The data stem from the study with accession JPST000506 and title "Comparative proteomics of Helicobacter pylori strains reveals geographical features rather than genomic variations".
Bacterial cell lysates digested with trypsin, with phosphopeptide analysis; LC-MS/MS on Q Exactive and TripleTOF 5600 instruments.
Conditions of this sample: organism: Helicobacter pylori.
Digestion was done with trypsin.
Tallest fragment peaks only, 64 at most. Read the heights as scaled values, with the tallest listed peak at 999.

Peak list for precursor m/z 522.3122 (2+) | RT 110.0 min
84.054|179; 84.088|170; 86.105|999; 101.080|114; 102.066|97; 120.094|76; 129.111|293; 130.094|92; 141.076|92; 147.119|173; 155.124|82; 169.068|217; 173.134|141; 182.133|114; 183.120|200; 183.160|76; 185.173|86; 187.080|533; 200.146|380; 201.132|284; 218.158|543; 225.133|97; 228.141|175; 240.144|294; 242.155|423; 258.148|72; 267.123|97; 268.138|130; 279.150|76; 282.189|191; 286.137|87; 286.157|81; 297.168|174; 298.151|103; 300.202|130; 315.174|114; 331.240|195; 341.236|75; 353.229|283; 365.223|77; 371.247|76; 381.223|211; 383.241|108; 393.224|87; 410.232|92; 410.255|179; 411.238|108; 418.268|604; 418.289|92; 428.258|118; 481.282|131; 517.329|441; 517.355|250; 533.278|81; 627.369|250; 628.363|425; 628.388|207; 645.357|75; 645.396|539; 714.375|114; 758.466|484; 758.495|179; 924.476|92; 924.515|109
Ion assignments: y(4) at 418.268; y(6) at 645.396; y(7) at 758.466; y(5) at 517.329; y(6)-NH3 at 628.363; y(3) at 331.240; b(3) at 286.137; a(3) at 258.148
Interpretation: EGVIQVSLAK 0.99
Modified residues: none; Chemical formula: C46H82N12O15; Calculated mass: 1042.6023 Da; Error: +7.3 ppm; Cleavages seen: 5 of 9; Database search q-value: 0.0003; Order not fixed by the main ion series: E1-V3, L8-K10